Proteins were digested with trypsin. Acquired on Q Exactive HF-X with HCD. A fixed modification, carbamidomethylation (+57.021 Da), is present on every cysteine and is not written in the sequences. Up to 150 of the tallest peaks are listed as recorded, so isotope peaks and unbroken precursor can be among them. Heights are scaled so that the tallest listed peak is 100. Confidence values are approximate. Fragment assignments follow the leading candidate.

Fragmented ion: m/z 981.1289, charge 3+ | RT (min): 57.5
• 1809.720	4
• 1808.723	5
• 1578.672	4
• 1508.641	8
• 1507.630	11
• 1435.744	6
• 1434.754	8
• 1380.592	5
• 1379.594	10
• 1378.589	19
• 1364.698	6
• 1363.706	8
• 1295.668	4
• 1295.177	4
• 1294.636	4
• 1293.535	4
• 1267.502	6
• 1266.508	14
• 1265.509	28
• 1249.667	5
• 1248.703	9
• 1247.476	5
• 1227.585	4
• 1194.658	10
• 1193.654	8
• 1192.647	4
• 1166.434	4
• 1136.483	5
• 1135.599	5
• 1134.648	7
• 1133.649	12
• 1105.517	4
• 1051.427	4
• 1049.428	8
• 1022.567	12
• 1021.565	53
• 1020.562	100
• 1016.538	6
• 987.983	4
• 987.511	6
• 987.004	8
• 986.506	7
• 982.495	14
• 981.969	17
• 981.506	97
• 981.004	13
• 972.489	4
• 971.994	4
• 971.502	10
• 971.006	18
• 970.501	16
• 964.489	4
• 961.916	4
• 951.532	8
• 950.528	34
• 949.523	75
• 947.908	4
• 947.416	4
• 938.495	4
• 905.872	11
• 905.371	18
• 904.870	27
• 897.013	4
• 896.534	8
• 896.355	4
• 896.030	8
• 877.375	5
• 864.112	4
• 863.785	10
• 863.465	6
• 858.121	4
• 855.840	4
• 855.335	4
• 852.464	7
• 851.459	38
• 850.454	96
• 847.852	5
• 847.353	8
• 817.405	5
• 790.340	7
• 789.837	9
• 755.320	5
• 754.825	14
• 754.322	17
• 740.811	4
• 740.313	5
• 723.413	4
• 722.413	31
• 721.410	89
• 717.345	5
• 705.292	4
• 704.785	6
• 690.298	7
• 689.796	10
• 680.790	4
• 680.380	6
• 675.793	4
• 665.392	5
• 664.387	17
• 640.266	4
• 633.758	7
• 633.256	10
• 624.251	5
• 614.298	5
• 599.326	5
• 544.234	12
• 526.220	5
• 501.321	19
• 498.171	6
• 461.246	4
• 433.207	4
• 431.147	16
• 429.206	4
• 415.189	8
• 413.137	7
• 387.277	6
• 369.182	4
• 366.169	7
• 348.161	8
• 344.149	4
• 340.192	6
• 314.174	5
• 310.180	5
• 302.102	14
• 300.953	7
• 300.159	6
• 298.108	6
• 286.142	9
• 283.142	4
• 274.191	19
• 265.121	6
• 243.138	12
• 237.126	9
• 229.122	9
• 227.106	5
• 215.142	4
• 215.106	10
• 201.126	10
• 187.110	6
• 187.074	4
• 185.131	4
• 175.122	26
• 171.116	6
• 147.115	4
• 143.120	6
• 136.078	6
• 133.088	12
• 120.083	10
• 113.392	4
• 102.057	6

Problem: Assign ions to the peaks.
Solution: {"102.057": "E immonium", "120.083": "F immonium", "136.078": "Y immonium", "143.120": "int AV-CO", "171.116": "int AV", "175.122": "y1", "185.131": "int IA", "187.074": "int DA", "187.110": "a2", "201.126": "int DI-CO", "215.106": "b2", "215.142": "int EL-CO", "229.122": "int DI", "243.138": "int EL", "274.191": "y2", "286.142": "b3", "300.159": "int DIA", "302.102": "int ADD", "314.174": "int LEA", "344.149": "int DDI", "387.277": "y3", "415.189": "int ADDI", "429.206": "int LEAD", "431.147": "int EADD", "501.321": "y4", "624.251": "b11-H2O 2+", "633.256": "b11 2+", "633.758": "b11 2+ isotope", "664.387": "y5", "665.392": "y5 isotope", "680.790": "b12-H2O 2+", "689.796": "b12 2+", "690.298": "b12 2+ isotope", "717.345": "b6", "721.410": "y6", "722.413": "y6 isotope", "723.413": "y6 2nd isotope", "754.322": "b13 2+", "754.825": "b13 2+ isotope", "755.320": "b13 2+ 2nd isotope", "789.837": "b14 2+", "790.340": "b14 2+ isotope", "847.353": "b15 2+", "847.852": "b15 2+ isotope", "850.454": "y7", "851.459": "y7 isotope", "852.464": "y7 2nd isotope", "877.375": "b7", "904.870": "b16 2+", "905.371": "b16 2+ isotope", "905.872": "b16 2+ 2nd isotope", "949.523": "y8", "950.528": "y8 isotope", "951.532": "y8 2nd isotope", "1020.562": "y9", "1021.565": "y9 isotope", "1022.567": "y9 2nd isotope", "1049.428": "b9", "1133.649": "y10", "1134.648": "y10 isotope", "1265.509": "b11", "1266.508": "b11 isotope", "1267.502": "b11 2nd isotope", "1363.706": "y12", "1378.589": "b12", "1379.594": "b12 isotope", "1380.592": "b12 2nd isotope", "1434.754": "y13", "1507.630": "b13", "1508.641": "b13 isotope", "1578.672": "b14", "1808.723": "b16", "1809.720": "b16 isotope"}

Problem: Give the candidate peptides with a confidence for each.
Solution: VDAFFHCGDSELEADDIAVEGYNIVR
Certainty: near certain, 99%
Alternative assignments: none

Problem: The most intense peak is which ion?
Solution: m/z 1020.562 is y9: the last 9 residues (AVEGYNIVR), charge 1+.

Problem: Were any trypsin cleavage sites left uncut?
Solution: Zero missed sites.

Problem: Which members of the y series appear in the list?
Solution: y1, y2, y3, y4, y5, y6, y7, y8, y9, y10, y12 and y13.